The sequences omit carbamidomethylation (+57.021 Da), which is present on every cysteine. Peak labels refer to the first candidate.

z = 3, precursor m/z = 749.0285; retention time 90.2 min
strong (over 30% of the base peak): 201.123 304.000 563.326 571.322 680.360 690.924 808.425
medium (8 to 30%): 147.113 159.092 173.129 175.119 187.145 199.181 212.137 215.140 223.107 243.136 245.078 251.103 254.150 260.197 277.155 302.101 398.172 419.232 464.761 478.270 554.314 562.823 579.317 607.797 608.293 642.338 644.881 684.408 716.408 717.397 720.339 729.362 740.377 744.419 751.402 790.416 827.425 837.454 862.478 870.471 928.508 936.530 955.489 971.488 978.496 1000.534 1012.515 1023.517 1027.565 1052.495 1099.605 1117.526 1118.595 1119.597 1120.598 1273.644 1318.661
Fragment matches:
y(1)	147.113
y(2)	260.197
y(4)	478.270
y(5)	579.317
y(6)	680.360
y(7)	751.402
y(8)	808.425
y(9)	955.489
y(10)	1012.515
b(2)	201.123
y(8)-18	790.416
b(3)-18	254.150
b(7)-18	729.362
b(9)-18	971.488
a(2)	173.129
internal DEG	302.101
imm. W	159.092
Ranked matches:
1. LSATSTWLEDEGFGATTAM[Oxidation]LK (0.99)
Elemental formula: C98H153N23O35S
Precursor error: +0.7 ppm
Explained intensity: 35%
Backbone bonds with an ion: 10 of 20
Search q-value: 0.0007
From protein: Hypoxia up-regulated protein 1 (HYOU1, A0A3Q1MJM1)
Measured neutral mass: 2244.064 Da

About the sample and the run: The sample was sourced from Bos taurus. Experimental condition: material: testes parenchyma. The protease here was trypsin. Spectra from Q Exactive, fragmentation method HCD.